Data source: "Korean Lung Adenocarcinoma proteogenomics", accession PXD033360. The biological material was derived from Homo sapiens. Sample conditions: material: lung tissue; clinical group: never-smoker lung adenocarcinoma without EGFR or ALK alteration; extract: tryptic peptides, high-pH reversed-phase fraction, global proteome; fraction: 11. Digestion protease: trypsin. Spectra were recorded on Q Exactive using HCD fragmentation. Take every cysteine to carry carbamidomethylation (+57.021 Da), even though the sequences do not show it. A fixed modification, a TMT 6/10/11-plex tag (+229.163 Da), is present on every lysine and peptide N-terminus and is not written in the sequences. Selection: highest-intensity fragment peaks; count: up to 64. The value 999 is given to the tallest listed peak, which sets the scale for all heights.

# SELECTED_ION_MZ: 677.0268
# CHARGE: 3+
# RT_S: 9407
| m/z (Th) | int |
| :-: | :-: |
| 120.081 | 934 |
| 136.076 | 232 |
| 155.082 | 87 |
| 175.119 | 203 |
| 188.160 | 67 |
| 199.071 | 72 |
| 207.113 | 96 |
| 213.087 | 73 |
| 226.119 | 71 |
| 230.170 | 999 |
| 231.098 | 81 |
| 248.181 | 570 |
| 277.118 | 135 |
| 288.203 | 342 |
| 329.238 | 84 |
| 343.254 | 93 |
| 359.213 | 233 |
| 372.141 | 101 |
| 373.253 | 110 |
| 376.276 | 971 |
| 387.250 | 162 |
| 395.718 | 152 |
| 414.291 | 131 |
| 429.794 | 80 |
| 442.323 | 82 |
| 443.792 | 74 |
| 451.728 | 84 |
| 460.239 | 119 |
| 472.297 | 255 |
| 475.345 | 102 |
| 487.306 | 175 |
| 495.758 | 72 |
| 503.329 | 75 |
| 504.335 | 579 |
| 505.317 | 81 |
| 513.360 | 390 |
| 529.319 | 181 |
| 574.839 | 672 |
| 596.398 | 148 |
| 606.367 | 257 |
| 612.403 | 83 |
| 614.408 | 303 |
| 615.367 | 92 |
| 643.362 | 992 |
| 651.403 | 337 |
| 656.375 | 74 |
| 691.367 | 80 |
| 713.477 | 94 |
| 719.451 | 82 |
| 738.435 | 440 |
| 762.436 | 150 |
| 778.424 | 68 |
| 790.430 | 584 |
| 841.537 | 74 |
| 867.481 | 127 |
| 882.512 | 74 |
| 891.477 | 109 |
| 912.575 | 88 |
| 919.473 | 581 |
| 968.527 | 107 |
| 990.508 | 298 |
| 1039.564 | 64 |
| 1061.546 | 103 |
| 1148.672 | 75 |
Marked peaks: [(120.081, "immonium F"), (213.087, "int TE-H2O"), (230.170, "whole tag"), (231.098, "int TE"), (277.118, "int FE"), (359.213, "b1"), (376.276, "y1"), (472.297, "b2"), (487.306, "y2-NH3"), (504.335, "y2"), (529.319, "b3"), (615.367, "a4"), (643.362, "b4"), (651.403, "y3"), (738.435, "y4"), (762.436, "a5"), (790.430, "b5"), (867.481, "y5"), (891.477, "a6"), (919.473, "b6"), (968.527, "y6"), (990.508, "b7"), (1039.564, "y7"), (1061.546, "b8")]
Proposed peptides:
1. ELGNFEAATESFQK: high, 99%
Mass error: +0.8 ppm | Protein's organism: Homo sapiens | Order not fixed by the main ion series: none
Further peaks fit a co-eluting peptide: KGELFDYLTEK/3 at m/z 677.40, with y2 505.317, y3 606.367, y4 719.451, y5 882.512, b6 1148.672